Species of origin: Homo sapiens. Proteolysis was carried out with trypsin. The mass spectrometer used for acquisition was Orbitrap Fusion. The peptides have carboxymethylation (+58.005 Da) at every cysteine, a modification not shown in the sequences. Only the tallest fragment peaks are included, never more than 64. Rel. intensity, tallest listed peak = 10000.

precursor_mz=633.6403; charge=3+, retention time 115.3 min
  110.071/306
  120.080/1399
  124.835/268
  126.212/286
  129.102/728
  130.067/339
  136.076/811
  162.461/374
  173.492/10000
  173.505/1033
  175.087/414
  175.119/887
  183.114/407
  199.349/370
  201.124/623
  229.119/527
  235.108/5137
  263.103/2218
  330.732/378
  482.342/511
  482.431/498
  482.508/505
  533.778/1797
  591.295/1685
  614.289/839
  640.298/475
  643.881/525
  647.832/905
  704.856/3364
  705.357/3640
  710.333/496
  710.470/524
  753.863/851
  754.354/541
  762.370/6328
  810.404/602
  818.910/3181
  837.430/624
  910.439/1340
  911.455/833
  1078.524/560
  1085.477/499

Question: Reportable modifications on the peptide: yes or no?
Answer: No, there is none to report.

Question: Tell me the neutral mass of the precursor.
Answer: That works out to 1897.899 Da: (m/z − 1.00728) × 3.

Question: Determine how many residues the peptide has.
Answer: A total of 16 residues.

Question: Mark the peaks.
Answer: 175.119 -> y1+, 910.439 -> y8+, 533.778 -> y9++, 591.295 -> y10++, 647.832 -> y11++, 704.856 -> y12++, 762.370 -> y13++, 818.910 -> y14++, 263.103 -> b2+, 753.863 -> y13-NH3++, 810.404 -> y14-NH3++, 235.108 -> a2+, 201.124 -> int(ID-CO), 229.119 -> int(ID), 120.080 -> imm(F), 136.076 -> imm(Y), 705.357 -> y12++ M+1

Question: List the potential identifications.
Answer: DFIDNLDRPPGSSYFR - 99%

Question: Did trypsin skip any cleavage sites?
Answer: Missed sites: 0.

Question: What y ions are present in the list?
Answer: y1, y8, y9, y10, y11, y12, y13 and y14.

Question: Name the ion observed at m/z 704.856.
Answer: The ion y12++ accounts for m/z 704.856: the last 12 residues (NLDRPPGSSYFR), charge 2+.

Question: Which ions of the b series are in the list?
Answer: b2.